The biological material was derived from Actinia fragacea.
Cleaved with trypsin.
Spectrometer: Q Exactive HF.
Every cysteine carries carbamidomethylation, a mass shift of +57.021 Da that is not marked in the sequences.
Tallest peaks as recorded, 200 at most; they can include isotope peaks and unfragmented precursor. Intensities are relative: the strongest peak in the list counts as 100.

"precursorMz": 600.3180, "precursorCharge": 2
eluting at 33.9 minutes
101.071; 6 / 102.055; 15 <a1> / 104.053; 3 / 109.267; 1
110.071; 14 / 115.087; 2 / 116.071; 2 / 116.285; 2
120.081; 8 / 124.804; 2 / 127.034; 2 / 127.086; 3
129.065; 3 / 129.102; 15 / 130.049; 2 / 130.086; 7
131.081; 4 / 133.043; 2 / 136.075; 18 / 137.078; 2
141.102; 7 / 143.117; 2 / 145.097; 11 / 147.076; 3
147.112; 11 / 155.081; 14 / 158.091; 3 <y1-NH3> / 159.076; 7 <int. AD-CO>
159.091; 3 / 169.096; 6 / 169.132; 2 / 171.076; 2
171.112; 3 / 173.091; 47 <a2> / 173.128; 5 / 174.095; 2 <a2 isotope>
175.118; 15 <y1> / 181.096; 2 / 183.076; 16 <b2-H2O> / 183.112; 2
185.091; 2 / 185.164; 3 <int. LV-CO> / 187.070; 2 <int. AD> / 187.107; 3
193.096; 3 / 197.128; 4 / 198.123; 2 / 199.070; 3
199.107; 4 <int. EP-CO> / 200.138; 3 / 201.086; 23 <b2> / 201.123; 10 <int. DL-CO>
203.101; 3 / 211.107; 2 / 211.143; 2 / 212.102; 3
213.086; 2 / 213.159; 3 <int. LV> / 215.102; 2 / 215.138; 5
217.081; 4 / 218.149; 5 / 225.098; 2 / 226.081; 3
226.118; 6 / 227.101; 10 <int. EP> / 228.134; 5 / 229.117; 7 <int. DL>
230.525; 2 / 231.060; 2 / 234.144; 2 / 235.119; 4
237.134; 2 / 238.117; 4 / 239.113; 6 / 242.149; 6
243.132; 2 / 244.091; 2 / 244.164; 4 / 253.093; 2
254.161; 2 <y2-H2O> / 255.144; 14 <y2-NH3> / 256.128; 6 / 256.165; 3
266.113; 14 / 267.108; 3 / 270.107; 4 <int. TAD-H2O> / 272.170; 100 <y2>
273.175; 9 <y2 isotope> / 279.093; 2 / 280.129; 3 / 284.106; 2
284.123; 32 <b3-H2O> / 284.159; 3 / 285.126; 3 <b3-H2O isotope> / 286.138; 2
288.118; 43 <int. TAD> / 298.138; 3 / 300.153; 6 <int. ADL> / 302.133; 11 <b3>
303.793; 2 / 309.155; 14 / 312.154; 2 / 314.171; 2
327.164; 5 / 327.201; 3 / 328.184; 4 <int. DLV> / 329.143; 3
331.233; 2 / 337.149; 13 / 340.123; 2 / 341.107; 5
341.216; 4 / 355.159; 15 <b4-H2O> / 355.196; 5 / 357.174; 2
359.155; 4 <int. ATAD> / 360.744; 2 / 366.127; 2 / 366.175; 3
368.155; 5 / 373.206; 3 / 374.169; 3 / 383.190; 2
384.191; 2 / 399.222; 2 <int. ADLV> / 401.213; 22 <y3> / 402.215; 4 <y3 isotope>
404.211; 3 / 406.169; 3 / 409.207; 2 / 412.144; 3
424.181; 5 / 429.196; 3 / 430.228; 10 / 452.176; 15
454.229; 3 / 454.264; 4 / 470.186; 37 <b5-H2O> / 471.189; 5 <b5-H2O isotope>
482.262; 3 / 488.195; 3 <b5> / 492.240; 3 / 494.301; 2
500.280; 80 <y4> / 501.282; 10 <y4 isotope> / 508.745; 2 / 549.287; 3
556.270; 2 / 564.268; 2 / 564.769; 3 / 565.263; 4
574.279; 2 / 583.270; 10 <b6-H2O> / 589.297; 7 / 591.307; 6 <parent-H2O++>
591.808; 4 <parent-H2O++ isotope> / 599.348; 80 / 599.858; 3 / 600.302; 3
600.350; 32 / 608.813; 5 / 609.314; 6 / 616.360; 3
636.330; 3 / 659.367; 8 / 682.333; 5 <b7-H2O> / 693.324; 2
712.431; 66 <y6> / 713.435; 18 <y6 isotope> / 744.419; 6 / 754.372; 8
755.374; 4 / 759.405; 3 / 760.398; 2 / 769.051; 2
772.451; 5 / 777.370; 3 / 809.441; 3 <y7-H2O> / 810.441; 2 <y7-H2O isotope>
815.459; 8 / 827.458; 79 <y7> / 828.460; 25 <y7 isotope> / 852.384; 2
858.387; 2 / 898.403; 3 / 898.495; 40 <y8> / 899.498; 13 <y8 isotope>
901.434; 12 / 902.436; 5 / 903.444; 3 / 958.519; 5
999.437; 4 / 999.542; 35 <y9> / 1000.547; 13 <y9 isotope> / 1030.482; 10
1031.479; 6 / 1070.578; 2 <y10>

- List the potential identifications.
  EATADLVVEPR (confidence 99%)

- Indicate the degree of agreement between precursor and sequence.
  Calculation gives m/z 600.3170, hence an error of +1.7 ppm.